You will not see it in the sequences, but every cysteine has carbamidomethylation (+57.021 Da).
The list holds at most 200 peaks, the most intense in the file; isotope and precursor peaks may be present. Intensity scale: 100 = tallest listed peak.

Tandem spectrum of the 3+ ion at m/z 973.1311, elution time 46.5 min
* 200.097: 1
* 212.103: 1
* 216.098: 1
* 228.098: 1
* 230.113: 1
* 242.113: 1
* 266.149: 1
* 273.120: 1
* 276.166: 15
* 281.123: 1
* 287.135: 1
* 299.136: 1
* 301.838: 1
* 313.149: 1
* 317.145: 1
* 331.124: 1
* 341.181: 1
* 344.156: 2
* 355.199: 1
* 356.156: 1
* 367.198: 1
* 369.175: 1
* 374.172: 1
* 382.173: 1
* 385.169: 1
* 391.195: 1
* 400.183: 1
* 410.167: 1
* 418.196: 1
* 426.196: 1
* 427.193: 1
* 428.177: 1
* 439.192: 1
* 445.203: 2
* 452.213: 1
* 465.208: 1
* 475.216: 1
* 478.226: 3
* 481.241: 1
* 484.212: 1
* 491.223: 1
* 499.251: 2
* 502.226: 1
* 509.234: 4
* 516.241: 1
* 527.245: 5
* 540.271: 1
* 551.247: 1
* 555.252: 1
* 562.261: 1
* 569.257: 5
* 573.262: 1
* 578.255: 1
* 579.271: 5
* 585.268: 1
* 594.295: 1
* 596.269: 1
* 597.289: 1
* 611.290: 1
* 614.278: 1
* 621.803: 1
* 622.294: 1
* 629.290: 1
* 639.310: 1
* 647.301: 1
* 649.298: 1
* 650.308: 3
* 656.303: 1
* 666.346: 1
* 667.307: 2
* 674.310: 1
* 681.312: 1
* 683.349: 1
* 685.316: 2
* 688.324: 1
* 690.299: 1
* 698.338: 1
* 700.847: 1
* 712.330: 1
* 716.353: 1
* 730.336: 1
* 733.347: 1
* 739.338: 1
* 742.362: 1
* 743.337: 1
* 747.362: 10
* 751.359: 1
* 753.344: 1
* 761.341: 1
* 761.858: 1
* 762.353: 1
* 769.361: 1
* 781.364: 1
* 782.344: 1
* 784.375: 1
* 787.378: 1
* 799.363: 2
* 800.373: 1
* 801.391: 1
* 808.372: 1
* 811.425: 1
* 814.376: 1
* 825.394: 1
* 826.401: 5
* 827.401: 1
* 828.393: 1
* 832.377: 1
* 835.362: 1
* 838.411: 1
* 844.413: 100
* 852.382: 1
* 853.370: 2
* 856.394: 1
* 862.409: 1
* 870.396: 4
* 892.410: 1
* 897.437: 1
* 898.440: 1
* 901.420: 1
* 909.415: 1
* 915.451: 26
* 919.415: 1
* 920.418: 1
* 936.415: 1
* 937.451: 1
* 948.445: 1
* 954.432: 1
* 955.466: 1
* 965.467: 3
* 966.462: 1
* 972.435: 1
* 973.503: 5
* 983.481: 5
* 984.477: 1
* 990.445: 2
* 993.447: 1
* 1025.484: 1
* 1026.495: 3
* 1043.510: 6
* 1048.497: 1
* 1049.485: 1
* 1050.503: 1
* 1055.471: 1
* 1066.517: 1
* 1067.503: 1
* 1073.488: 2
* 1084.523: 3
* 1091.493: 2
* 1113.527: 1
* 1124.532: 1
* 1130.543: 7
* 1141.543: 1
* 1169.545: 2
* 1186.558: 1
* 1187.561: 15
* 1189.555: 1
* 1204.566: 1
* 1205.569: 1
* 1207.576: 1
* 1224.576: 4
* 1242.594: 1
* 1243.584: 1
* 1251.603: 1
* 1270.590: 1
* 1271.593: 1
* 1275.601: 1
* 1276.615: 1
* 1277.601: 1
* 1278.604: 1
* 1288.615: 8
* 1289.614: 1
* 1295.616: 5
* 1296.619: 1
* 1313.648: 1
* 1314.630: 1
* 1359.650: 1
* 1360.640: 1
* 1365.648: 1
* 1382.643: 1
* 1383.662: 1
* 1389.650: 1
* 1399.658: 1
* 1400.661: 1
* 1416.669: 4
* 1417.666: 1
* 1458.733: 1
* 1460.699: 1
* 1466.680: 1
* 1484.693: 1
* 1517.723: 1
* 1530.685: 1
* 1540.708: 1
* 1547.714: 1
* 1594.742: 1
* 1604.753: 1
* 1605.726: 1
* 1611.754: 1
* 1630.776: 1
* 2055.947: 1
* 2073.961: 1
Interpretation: TGN[Deamidated]GPVSANALTGTASTGATGSQAPPATSDTR
Probability correct: 80%
Not ruled out: other - 20%
Measured neutral mass: 2916.371 Da
Peak annotations: y8 (844.413); y9 (915.451); y12 (1187.561); y2 (276.166); y7 (747.362); y13 (1288.615); y11 (1130.543); y10 (1043.510); PPATSD internal (569.257); y5 (579.271); b6 (527.245); b15-H2O (1295.616); b11 (983.481); y8-H2O (826.401); y15 (1416.669); b6-H2O (509.234); b10 (870.396); b14-H2O (1224.576); b11-H2O (965.467); b12 (1084.523); y4 (478.226); y10-NH3 (1026.495); y6 (650.308); y12-H2O (1169.545); b10-NH3 (853.370); b8 (685.316); b8-H2O (667.307); SANA internal (344.156); b9 (799.363); a6 (499.251); y3-NH3 (374.172); b24 (2073.961); b18-H2O (1540.708); y14 (1359.650); b7 (614.278); b12-H2O (1066.517); y16 (1517.723); y15-NH3 (1399.658); b12-NH3 (1067.503); y13-H2O (1270.590); APP internal (266.149); b11-H2O iso1 (966.462); b10-H2O (852.382); y9-H2O (897.437); y8-H2O iso1 (827.401); SQ internal (216.098); b14 (1242.594); y7-NH3 (730.336); y15 iso1 (1417.666); b19-H2O (1611.754); a5 (400.183); SAN internal (273.120); b16-H2O (1382.643); y3 (391.195); PPAT internal (367.198); b5-H2O (410.167); y9-H2O iso1 (898.440); b7-H2O (596.269); GTA internal (230.113); b13-NH3 (1124.532); b15-H2O iso1 (1296.619); SQA internal (287.135); y15-NH3 iso1 (1400.661); PVSA internal (355.199); y17 (1604.753); b5 (428.177); b4 (331.124); y13 iso1 (1289.614); y13-H2O iso1 (1271.593); b13 (1141.543); GTA-H2O internal (212.103); b9 iso1 (800.373); b11 iso1 (984.477); b24-H2O (2055.947); b17-NH3 (1484.693); N[Deamidated]GPV internal (369.175); y11-NH3 (1113.527); GPVS internal (341.181); y6-NH3²⁺ (317.145)

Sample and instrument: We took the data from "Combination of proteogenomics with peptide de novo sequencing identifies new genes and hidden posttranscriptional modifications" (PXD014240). Source species: Sordaria macrospora. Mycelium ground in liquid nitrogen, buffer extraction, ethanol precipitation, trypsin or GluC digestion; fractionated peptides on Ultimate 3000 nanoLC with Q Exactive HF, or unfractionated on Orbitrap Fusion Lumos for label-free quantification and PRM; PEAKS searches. Sample details: strain: R19027 (wild type); genotype: wild type; genome: PRJNA391581; material: mycelium; time: 7 days; medium: BMM liquid medium; method: trypsin digestion, pH 8. Protein cleavage by trypsin.